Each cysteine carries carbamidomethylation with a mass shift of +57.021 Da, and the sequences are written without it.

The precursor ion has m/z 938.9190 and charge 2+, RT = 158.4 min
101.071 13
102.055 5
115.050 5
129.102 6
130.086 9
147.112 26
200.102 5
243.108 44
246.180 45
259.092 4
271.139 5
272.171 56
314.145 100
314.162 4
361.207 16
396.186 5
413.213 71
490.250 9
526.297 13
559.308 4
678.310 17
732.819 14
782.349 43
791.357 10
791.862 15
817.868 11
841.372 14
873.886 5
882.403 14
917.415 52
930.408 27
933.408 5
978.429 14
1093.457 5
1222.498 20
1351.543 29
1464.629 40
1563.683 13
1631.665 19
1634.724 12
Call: [+43.0058]-AQAVLEEDHYGMEDVK
Match probability: 99%
Competing matches: n/a
Formula: C79H121N21O30S; Calculated monoisotopic mass: 1875.8309 Da; Share of listed intensity explained: 79%; Backbone bonds with an ion: 14 of 15; Protein: Lon protease homolog, mitochondrial (LONP1, P36776); Position in protein: 483-498; Species: Homo sapiens; Residues whose order the peaks leave open: G11-M12
Peaks accounted for: {"y1": 147.112, "y2": 246.180, "y3": 361.207, "y4": 490.250, "y6": 678.310, "y7": 841.372, "y8": 978.429, "y9": 1093.457, "y10": 1222.498, "y11": 1351.543, "y12": 1464.629, "y12^2+": 732.819, "y13": 1563.683, "y13^2+": 782.349, "y14": 1634.724, "y14^2+": 817.868, "b1": 115.050, "b2": 243.108, "b3": 314.145, "b4": 413.213, "b5": 526.297, "b14": 1631.665, "y1-18": 129.102, "y1-17": 130.086, "b4-17": 396.186, "parent-17^2+": 930.408, "int QA": 200.102, "int EE": 259.092, "imm. Q": 101.071, "imm. E": 102.055}

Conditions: Material from Homo sapiens was analysed. Conditions of this sample: material: cells; strain: 143B.TK- and its rho0 derivative (mixed); method: SILAC labelling, Q Exactive; silac mix: rho0 cells versus parental 143B.TK- cells; fraction: pH 3. Proteolysis: trypsin. The spectra were recorded with HCD fragmentation.